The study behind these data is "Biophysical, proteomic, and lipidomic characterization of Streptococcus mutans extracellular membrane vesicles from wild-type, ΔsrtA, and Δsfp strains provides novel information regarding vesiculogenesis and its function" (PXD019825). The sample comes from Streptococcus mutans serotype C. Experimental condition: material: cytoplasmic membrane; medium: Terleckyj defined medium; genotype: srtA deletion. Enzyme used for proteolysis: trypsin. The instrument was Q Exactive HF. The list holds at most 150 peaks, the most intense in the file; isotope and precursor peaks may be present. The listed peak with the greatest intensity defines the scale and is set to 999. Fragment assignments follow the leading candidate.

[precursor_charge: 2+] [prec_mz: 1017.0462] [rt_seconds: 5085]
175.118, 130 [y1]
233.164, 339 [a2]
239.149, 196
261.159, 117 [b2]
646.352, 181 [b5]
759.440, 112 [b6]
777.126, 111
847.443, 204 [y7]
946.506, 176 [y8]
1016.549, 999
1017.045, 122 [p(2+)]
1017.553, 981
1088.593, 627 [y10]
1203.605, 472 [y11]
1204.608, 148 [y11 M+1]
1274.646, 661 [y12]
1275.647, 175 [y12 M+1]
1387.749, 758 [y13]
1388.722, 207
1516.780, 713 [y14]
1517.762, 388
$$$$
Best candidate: FIQKELADAAVSTIEIER
Probability correct: 99%
Modified residues: none
Chemical formula: C90H149N23O30
Error: -3.1 ppm
Intensity explained: 63%
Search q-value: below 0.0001
From protein: Small ribosomal subunit protein uS3 (rpsC, P59186)
Position in protein: 41-58
Precursor neutral mass: 2032.078 Da
Residues whose order the peaks leave open: F1-I2, Q3-K4, S12-E17